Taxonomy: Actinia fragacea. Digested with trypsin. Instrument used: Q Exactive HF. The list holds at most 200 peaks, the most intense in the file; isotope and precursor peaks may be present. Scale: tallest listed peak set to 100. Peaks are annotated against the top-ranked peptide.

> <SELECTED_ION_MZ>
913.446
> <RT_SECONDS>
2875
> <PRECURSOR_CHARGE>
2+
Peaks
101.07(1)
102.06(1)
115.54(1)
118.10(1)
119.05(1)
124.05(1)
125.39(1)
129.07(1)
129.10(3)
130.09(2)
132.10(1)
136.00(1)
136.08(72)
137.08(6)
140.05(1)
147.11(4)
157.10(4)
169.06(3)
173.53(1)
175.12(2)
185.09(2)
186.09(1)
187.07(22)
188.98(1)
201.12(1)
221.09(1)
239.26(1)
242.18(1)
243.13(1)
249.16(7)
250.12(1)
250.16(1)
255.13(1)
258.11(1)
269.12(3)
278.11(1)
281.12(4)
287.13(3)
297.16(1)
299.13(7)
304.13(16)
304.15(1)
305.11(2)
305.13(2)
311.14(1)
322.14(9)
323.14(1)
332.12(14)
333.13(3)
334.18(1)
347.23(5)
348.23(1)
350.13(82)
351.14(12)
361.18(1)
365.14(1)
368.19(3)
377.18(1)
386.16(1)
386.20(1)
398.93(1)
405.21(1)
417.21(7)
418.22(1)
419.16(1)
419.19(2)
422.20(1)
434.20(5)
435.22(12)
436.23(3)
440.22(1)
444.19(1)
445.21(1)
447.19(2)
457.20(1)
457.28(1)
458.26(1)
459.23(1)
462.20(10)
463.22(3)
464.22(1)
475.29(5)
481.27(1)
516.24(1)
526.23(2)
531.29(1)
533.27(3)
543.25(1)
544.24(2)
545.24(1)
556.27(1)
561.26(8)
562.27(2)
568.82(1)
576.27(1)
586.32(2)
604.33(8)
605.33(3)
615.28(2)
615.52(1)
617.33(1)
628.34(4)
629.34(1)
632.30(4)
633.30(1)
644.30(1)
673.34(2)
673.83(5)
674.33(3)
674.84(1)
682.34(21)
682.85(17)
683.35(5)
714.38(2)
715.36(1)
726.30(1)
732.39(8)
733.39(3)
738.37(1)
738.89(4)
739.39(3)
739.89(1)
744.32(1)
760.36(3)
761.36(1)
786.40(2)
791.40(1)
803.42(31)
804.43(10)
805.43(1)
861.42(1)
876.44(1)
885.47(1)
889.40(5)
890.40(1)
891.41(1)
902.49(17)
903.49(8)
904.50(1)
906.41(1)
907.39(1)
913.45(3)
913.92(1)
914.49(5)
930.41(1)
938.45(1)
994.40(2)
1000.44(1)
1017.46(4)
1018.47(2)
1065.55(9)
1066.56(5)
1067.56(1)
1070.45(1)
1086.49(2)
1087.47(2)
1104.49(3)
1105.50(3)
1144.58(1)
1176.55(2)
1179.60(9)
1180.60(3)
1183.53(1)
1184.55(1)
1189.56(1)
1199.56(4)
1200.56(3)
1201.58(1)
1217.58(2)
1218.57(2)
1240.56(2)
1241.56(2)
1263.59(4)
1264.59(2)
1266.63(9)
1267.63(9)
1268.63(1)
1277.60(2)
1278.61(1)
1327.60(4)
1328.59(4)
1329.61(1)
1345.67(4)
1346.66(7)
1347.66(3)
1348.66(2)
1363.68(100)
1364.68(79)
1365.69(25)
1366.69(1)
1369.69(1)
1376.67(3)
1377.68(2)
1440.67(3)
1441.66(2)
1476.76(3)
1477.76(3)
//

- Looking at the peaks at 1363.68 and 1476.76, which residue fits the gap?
  That is a gap of 113.08, so it matches leucine or isoleucine (L/I) (residue mass 113.08).

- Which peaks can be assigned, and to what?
  147.11 y1
347.23 y3
475.29 y4
604.33 y5
732.39 y6
803.42 y7
902.49 y8
1065.55 y9
1179.60 y10
1266.63 y11
1363.68 y12
682.34 y12^2+
1476.76 y13
738.89 y13^2+
187.07 b2
350.13 b3
463.22 b4
129.10 y1-18
130.09 y1-17
242.18 y2-18
457.28 y4-18
458.26 y4-17
586.32 y5-18
714.38 y6-18
715.36 y6-17
786.40 y7-17
885.47 y8-17
1345.67 y12-18
1346.66 y12-17
673.34 y12-18^2+
673.83 y12-17^2+
169.06 b2-18
332.12 b3-18
445.21 b4-18
744.32 b7-17
102.06 a1
322.14 a3
435.22 a4
913.45 p^2+
157.10 internal PS-28
185.09 internal PS
201.12 internal SI
221.09 internal GY
250.12 internal NY-28
258.11 internal QE
278.11 internal NY
281.12 internal PSN-18
299.13 internal PSN
334.18 internal GYI
365.14 internal SNY
377.18 internal NYV
386.16 internal QEQ
457.20 internal AQEQ
462.20 internal PSNY
464.22 internal SNYV
561.26 internal PSNYV
632.30 internal PSNYVA
101.07 Imm-Q
136.08 Imm-Y
137.08 Imm-Y isotope
323.14 a3 isotope
333.13 b3-18 isotope
348.23 y3 isotope
351.14 b3 isotope
436.23 a4 isotope
562.27 internal PSNYV isotope
605.33 y5 isotope
633.30 internal PSNYVA isotope
674.33 y12-17^2+ isotope
674.84 y12-17^2+ 2nd isotope
682.85 y12^2+ isotope
683.35 y12^2+ 2nd isotope
733.39 y6 isotope
739.39 y13^2+ isotope
739.89 y13^2+ 2nd isotope
804.43 y7 isotope
805.43 y7 2nd isotope
903.49 y8 isotope
904.50 y8 2nd isotope
1066.56 y9 isotope
1067.56 y9 2nd isotope
1180.60 y10 isotope
1267.63 y11 isotope
1268.63 y11 2nd isotope
1347.66 y12-17 isotope
1348.66 y12-17 2nd isotope
1364.68 y12 isotope
1365.69 y12 2nd isotope
1366.69 y12 3rd isotope
1477.76 y13 isotope

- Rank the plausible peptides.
  EGYIPSNYVAQEQSIK (90%)

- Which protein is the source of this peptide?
  Tyrosine-protein kinase (LOC116293579, A0A6P8HPA2, Actinia tenebrosa), residues 125 to 140.

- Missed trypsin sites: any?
  No missed sites.